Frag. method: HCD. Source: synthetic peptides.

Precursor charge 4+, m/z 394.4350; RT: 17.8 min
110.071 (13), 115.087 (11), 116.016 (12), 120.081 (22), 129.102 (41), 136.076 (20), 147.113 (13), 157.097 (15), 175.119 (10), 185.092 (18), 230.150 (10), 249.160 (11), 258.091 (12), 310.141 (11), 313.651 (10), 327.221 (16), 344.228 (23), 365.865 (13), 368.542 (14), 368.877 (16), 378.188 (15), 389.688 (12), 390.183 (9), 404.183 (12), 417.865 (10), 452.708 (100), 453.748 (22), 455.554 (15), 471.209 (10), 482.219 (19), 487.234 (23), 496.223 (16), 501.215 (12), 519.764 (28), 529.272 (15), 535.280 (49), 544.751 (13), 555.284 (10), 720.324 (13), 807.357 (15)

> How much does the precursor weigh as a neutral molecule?
M = (m/z − 1.00728) × 4 = 1573.711 Da.

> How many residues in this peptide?
Its length is 13 residues.

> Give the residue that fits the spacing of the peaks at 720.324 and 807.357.
Gap of 87.033 observed, consistent with residue mass 87.032 for serine (S).

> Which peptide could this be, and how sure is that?
KTPC(cam)PSPSTHFC(cam)R (confidence 0.99)

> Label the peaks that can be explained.
452.708 y7++
487.234 b4+
120.081 F immonium
482.219 y3+
496.223 y8++
807.357 y6+
110.071 H immonium
544.751 y9++
720.324 y5+
404.183 y6++
310.141 y4++
175.119 y1+
230.150 b2+
390.183 parent-NH3++++

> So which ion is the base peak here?
You are looking at y7++ at m/z 452.708, which corresponds to the last 7 residues (PSTHFCR), charge 2+.

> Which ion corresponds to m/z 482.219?
The peak at m/z 482.219 belongs to y3+, i.e. the last 3 residues (FCR), charge 1+.